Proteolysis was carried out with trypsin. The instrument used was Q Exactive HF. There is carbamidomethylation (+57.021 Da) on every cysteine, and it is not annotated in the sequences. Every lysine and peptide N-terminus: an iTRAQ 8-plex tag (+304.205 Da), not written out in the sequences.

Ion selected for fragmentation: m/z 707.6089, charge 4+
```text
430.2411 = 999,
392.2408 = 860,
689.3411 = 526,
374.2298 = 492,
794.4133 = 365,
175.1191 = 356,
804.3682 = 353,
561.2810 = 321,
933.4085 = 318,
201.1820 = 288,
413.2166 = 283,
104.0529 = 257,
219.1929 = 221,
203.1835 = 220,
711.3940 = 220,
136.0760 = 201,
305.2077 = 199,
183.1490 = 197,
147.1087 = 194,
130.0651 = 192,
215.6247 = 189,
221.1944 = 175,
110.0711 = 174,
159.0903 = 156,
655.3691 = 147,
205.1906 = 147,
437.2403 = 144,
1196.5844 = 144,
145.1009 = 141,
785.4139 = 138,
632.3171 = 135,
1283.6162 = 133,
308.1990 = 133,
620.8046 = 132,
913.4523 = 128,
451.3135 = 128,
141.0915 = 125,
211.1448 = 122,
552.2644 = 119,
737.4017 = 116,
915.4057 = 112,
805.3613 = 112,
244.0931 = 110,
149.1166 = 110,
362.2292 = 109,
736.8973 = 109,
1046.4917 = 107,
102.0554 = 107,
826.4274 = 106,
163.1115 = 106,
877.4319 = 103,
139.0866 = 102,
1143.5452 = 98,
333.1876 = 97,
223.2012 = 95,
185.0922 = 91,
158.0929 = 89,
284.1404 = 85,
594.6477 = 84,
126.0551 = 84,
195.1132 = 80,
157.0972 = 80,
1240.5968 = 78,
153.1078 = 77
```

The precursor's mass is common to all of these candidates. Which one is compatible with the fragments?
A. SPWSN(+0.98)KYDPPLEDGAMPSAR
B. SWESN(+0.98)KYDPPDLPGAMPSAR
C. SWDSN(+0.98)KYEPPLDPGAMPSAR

A (SPWSN(+0.98)KYDPPLEDGAMPSAR). Totals of matched b and y ions: 18 for A, 9 for B and 8 for C.

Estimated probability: 0.95
Fragment ions: {"102.0554": "Imm-E", "104.0529": "Imm-M", "136.0760": "Imm-Y", "157.0972": "int. PS-CO", "158.0929": "y1-NH3", "159.0903": "Imm-W", "175.1191": "y1", "183.1490": "int. PL-CO", "185.0922": "int. PS", "195.1132": "int. PP", "211.1448": "int. PL", "215.6247": "y4^2+", "244.0931": "int. DGA", "284.1404": "int. PW", "308.1990": "int. PPL", "333.1876": "y3", "392.2408": "b1", "413.2166": "y4-NH3", "430.2411": "y4", "437.2403": "int. PPLE", "552.2644": "int. PPLED", "561.2810": "y5", "620.8046": "y12^2+", "632.3171": "y6", "655.3691": "b6^2+", "689.3411": "y7", "711.3940": "int. N(+0.98)KY", "736.8973": "b7^2+", "737.4017": "b7^2+ 13C", "785.4139": "b8-H2O^2+", "794.4133": "b8^2+", "804.3682": "y8", "826.4274": "int. N(+0.98)KYD", "877.4319": "b5", "915.4057": "y9-H2O", "933.4085": "y9", "1046.4917": "y10", "1143.5452": "y11", "1240.5968": "y12"}